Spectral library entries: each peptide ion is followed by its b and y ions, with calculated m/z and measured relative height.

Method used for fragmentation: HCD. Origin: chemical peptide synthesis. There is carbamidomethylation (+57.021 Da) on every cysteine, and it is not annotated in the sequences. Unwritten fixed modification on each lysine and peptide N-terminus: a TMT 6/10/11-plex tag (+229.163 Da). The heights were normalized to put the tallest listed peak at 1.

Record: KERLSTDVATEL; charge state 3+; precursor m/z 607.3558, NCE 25
• mz 132.102 abund 0.333 "y1"
• mz 261.145 abund 0.200 "y2"
• mz 362.192 abund 0.222 "y3"
• mz 433.229 abund 0.044 "y4"
• mz 532.298 abund 0.022 "y5"
• mz 644.885 abund 0.333 "b7++"
• mz 694.419 abund 0.356 "b8++"
• mz 729.938 abund 1.000 "b9++"
• mz 780.461 abund 0.800 "b10++"
• mz 844.983 abund 0.711 "b11++"

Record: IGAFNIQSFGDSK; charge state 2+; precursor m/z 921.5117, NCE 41
• mz 343.254 abund 0.490 "b1"
• mz 376.276 abund 0.270 "y1"
• mz 400.276 abund 0.610 "b2"
• mz 463.308 abund 1.000 "y2"
• mz 471.313 abund 0.630 "b3"
• mz 578.335 abund 0.080 "y3"
• mz 618.381 abund 0.290 "b4"
• mz 635.356 abund 0.180 "y4"
• mz 732.424 abund 0.630 "b5"
• mz 782.425 abund 0.110 "y5"
• mz 845.508 abund 0.120 "b6"
• mz 869.457 abund 0.150 "y6"
• mz 973.567 abund 0.090 "b7"
• mz 997.515 abund 0.060 "y7"
• mz 1060.599 abund 0.030 "b8"
• mz 1110.599 abund 0.030 "y8"
• mz 1207.667 abund 0.010 "b9"
• mz 1224.642 abund 0.020 "y9"
• mz 1379.716 abund 0.020 "b11"
• mz 1499.769 abund 0.010 "y12"

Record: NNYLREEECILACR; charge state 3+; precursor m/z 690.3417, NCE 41
• mz 175.119 abund 0.770 "y1"
• mz 335.150 abund 0.070 "y2"
• mz 344.213 abund 0.140 "b1"
• mz 406.187 abund 0.280 "y3"
• mz 445.756 abund 0.060 "b5++"
• mz 458.256 abund 0.540 "b2"
• mz 510.277 abund 0.040 "b6++"
• mz 519.271 abund 0.370 "y4"
• mz 574.799 abund 0.190 "b7++"
• mz 621.319 abund 0.560 "b3"
• mz 632.355 abund 0.240 "y5"
• mz 639.320 abund 0.500 "b8++"
• mz 719.335 abund 1.000 "b9++"
• mz 734.403 abund 0.260 "b4"
• mz 775.877 abund 0.350 "b10++"
• mz 792.385 abund 0.360 "y6"
• mz 832.419 abund 0.170 "b11++"
• mz 863.406 abund 0.070 "y13++"
• mz 867.938 abund 0.140 "b12++"
• mz 921.428 abund 0.250 "y7"
• mz 947.953 abund 0.080 "b13++"
• mz 1050.471 abund 0.250 "y8"
• mz 1179.513 abund 0.270 "y9"

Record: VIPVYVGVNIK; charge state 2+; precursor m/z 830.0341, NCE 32
• mz 329.239 abund 1.000 "b1"
• mz 376.276 abund 0.260 "y1"
• mz 442.323 abund 0.720 "b2"
• mz 489.360 abund 0.120 "y2"
• mz 539.375 abund 0.030 "b3"
• mz 603.403 abund 0.220 "y3"
• mz 609.376 abund 0.010 "y9++"
• mz 638.444 abund 0.110 "b4"
• mz 702.471 abund 0.050 "y4"
• mz 759.493 abund 0.260 "y5"
• mz 801.507 abund 0.090 "b5"

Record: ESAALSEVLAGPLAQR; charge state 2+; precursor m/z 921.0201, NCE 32
• mz 175.119 abund 0.333 "y1"
• mz 359.213 abund 0.667 "b1"
• mz 446.245 abund 0.333 "b2"
• mz 517.282 abund 0.667 "b3"
• mz 588.319 abund 1.000 "b4"
• mz 641.373 abund 0.667 "y6"
• mz 701.403 abund 0.667 "b5"
• mz 712.410 abund 0.667 "y7"
• mz 825.494 abund 0.333 "y8"
• mz 917.478 abund 0.667 "b7"
• mz 924.562 abund 0.333 "y9"
• mz 1016.546 abund 0.667 "b8"
• mz 1129.630 abund 0.667 "b9"
• mz 1140.637 abund 0.667 "y11"
• mz 1200.667 abund 0.667 "b10"
• mz 1253.721 abund 0.333 "y12"
• mz 1324.758 abund 0.333 "y13"
• mz 1482.828 abund 0.333 "y15"

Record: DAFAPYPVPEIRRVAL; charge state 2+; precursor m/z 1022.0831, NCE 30
• mz 345.197 abund 0.170 "b1"
• mz 416.234 abund 0.060 "b2"
• mz 458.309 abund 0.040 "y4"
• mz 563.303 abund 0.170 "b3"
• mz 575.359 abund 0.010 "y10++"
• mz 634.340 abund 0.230 "b4"
• mz 705.417 abund 0.060 "y12++"
• mz 727.494 abund 0.080 "y6"
• mz 731.393 abund 0.010 "b5"
• mz 740.935 abund 0.040 "y13++"
• mz 793.432 abund 0.100 "b12++"
• mz 814.470 abund 0.020 "y14++"
• mz 849.988 abund 1.000 "y15++"
• mz 871.483 abund 0.070 "b13++"
• mz 894.456 abund 0.050 "b6"
• mz 921.017 abund 0.030 "b14++"
• mz 953.589 abund 0.030 "y8"
• mz 956.536 abund 0.100 "b15++"
• mz 1090.577 abund 0.050 "b8"
• mz 1149.710 abund 0.040 "y10"
• mz 1316.672 abund 0.030 "b10"
• mz 1409.826 abund 0.070 "y12"
• mz 1480.863 abund 0.020 "y13"
• mz 1698.969 abund 0.020 "y15"

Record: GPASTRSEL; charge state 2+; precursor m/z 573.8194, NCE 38
• mz 132.102 abund 0.220 "y1"
• mz 287.192 abund 0.930 "b1"
• mz 348.177 abund 0.080 "y3"
• mz 384.244 abund 0.070 "b2"
• mz 400.235 abund 1.000 "b6++"
• mz 443.751 abund 0.170 "b7++"
• mz 455.282 abund 0.580 "b3"
• mz 504.278 abund 0.070 "y4"
• mz 508.272 abund 0.920 "b8++"
• mz 542.314 abund 0.630 "b4"
• mz 605.325 abund 0.100 "y5"
• mz 643.361 abund 0.450 "b5"
• mz 692.357 abund 0.180 "y6"
• mz 763.394 abund 0.100 "y7"
• mz 860.447 abund 0.620 "y8"

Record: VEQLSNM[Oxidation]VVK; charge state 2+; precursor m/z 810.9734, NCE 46
• mz 329.239 abund 0.750 "b1"
• mz 376.276 abund 0.640 "y1"
• mz 458.281 abund 1.000 "b2"
• mz 475.344 abund 0.240 "y2"
• mz 574.413 abund 0.110 "y3"
• mz 586.340 abund 0.860 "b3"
• mz 699.424 abund 0.270 "b4"
• mz 786.456 abund 0.170 "b5"
• mz 900.499 abund 0.180 "b6"